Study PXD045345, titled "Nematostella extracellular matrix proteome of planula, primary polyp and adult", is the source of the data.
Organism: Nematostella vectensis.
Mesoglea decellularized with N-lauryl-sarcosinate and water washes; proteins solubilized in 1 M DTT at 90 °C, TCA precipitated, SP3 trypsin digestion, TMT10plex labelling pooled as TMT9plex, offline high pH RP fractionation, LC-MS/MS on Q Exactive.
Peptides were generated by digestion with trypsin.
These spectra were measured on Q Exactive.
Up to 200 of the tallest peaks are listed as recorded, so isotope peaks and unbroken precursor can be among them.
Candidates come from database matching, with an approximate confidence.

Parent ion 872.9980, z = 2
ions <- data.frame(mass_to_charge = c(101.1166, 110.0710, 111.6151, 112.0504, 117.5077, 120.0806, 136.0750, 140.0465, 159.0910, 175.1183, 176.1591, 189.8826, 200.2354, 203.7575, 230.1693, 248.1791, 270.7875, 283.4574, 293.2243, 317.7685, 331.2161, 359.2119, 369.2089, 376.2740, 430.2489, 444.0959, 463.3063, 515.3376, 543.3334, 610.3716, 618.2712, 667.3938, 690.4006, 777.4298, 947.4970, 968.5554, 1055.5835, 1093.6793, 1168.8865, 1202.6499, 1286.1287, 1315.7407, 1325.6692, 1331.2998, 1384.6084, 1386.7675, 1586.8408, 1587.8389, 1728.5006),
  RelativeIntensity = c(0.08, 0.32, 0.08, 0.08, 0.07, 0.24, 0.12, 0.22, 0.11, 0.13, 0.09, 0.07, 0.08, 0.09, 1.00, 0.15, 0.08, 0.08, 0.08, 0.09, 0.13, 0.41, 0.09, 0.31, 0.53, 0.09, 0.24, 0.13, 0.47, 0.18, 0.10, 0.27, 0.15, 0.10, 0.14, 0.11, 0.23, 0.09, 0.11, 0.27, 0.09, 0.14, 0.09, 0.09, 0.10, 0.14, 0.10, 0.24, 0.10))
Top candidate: (tmt)-EAIFSSTLGFSK(tmt)
Confidence in the match: 0.99
Elemental formula: C75[13C]8H131N15[15N]2O23 | Share of listed intensity explained: 61% | Source protein: Uncharacterized protein (NEMVEDRAFT_v1g213259, A7SJL2) | Location: 380-391 | Order not shown by the fragments: S6-L8
Peak annotations: 376.2740 = y1 | 463.3063 = y2 | 610.3716 = y3 | 667.3938 = y4 | 968.5554 = y7 | 1055.5835 = y8 | 1202.6499 = y9 | 1315.7407 = y10 | 1386.7675 = y11 | 359.2119 = b1 | 430.2489 = b2 | 543.3334 = b3 | 690.4006 = b4 | 777.4298 = b5 | 947.4970 = b7-H2O | 331.2161 = a1 | 515.3376 = a3 | 120.0806 = Imm-F | 230.1693 = tag ion